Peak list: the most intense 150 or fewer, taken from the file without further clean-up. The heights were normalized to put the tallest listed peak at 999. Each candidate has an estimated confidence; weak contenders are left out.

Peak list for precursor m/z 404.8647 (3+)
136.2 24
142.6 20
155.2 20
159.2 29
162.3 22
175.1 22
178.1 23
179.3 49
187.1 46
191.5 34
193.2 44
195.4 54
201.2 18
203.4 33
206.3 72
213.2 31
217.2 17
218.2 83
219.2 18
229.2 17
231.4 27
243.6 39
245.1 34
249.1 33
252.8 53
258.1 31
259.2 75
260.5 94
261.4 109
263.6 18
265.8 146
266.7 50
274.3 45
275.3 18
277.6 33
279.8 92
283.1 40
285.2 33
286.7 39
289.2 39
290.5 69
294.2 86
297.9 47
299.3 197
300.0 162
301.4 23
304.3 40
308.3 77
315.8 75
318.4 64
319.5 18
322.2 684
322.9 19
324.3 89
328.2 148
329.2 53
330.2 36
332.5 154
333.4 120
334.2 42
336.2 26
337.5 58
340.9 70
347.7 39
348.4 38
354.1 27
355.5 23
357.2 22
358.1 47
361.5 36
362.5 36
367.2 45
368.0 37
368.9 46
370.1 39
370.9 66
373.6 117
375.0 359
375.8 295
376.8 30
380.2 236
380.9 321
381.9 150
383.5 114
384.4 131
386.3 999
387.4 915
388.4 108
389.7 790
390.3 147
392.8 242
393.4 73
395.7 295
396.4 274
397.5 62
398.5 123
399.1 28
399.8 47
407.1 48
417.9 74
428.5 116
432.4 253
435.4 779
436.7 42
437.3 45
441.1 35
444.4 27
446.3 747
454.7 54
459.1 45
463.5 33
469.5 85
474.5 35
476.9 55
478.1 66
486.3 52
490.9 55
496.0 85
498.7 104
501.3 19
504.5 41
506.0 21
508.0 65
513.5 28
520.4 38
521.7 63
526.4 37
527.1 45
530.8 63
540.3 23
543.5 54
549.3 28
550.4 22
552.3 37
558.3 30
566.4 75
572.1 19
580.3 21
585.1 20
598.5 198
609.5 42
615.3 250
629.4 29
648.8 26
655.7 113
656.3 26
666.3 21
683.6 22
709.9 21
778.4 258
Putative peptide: GHESFGYIFR
Reliability: 98%
Mods: none | Mass error: -0.1 ppm | Matched intensity: 38% | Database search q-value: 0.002 | Protein match: 3'(2'),5'-bisphosphate nucleotidase (MET22, P32179) | Protein positions: 190-199 | Protein's organism: Saccharomyces cerevisiae | Observed mass: 1211.572 Da
Identified fragments: 386.3 y(9)^3, 389.7 b(7)^2, 435.4 y(3), 446.3 b(8)^2, 322.2 y(2), 380.9 b(7)-18^2, 778.4 b(7), 615.3 b(6), 598.5 y(4), 299.3 b(6)-18^2, 328.2 y(5)^2, 279.8 b(5)^2, 324.3 b(3), 218.2 y(3)^2, 558.3 b(5), 136.2 Y immonium

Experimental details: Origin (species): Saccharomyces cerevisiae. Recorded for this sample: material: mother cells; treatment: alpha-factor synchronization; time: one cell cycle after G1 release; fraction: fraction 16. Proteins were subjected to digestion with trypsin. The peptides were measured on LTQ Orbitrap. The fragment scans are low resolution (about ±0.5 m/z).